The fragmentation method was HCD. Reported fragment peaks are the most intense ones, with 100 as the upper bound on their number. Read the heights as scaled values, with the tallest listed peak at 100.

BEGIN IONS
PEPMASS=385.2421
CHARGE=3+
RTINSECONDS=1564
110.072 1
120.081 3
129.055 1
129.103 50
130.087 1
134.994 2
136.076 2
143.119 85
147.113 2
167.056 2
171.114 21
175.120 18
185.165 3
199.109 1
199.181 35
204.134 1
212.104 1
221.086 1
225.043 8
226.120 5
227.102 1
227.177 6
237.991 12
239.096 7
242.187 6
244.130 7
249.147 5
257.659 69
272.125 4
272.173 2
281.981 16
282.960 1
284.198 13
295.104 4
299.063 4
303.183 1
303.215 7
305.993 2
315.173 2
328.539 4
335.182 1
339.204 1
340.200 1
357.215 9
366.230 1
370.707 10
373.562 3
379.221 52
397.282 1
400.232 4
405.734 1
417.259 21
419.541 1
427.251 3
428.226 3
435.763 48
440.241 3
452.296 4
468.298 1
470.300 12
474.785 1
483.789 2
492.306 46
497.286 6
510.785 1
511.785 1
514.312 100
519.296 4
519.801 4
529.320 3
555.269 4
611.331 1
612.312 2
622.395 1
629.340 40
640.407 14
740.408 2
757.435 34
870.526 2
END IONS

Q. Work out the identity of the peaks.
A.
143.119 → a2
171.114 → b2
175.120 → y1
199.181 → int. LL-CO
212.104 → int. PN
227.177 → int. LL
242.187 → int. IK
244.130 → int. KD
249.147 → y4-NH3^2
257.659 → y4^2
284.198 → b3
303.215 → y2
315.173 → y5^2
328.539 → y8^3
340.200 → int. PNK
357.215 → int. IKD
370.707 → y6-NH3^2
379.221 → y6^2
397.282 → b4
400.232 → y3-NH3
417.259 → y3
427.251 → y7-NH3^2
435.763 → y7^2
470.300 → int. LIKD
483.789 → y8-NH3^2
492.306 → y8^2
497.286 → y4-NH3
514.312 → y4
611.331 → y5-H2O
612.312 → y5-NH3
622.395 → b6-H2O
629.340 → y5
640.407 → b6
740.408 → y6-NH3
757.435 → y6
870.526 → y7

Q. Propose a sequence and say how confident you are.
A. GLLIKDPNKR (99%)